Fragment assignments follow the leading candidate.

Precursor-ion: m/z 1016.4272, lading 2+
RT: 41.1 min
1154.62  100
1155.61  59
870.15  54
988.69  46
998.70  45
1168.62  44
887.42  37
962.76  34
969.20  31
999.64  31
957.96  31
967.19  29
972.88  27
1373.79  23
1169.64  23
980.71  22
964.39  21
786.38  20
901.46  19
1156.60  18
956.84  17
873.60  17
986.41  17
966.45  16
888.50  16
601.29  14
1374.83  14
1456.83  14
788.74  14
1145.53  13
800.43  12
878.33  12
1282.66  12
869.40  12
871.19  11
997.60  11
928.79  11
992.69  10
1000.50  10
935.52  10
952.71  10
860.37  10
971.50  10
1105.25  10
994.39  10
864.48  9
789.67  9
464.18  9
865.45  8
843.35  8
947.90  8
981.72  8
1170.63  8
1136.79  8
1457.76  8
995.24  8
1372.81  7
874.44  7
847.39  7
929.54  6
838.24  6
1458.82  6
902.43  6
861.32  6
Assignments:
464.18	y(3) +C(+57.02)ER
601.29	y(4) +H
786.38	y(6) +GQ
887.42	y(7) +T
1154.62	y(10) +PGI
1282.66	y(11) +Q
1456.83	y(12) +C(+71.04)
873.60	y(14)^2 +C(+57.02)E
878.33	b(7)
1145.53	b(10) +PGI
869.40	y(7)-18
860.37	b(7)-18
888.50	y(7) isotope
1155.61	y(10) isotope
1457.76	y(12) isotope
Potential peptides:
- TGQC(+57.02)EC(+71.04)QPGITGQHC(+57.02)ER (prob. 0.75)
- something else (prob. 0.25)
Measured neutral mass: 2030.840 Da

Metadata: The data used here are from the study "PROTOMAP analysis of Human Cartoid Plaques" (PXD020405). Organism: Homo sapiens. Conditions of this sample: material: carotid atherosclerotic plaque tissue; clinical group: carotid atherosclerosis; method: SDS-PAGE in-gel tryptic digest, label-free LC-MS/MS; fraction: gel band 1. Proteins were cut into peptides with trypsin. Spectra were acquired by CID fragmentation. Expect fragment mass errors of up to 0.5 m/z.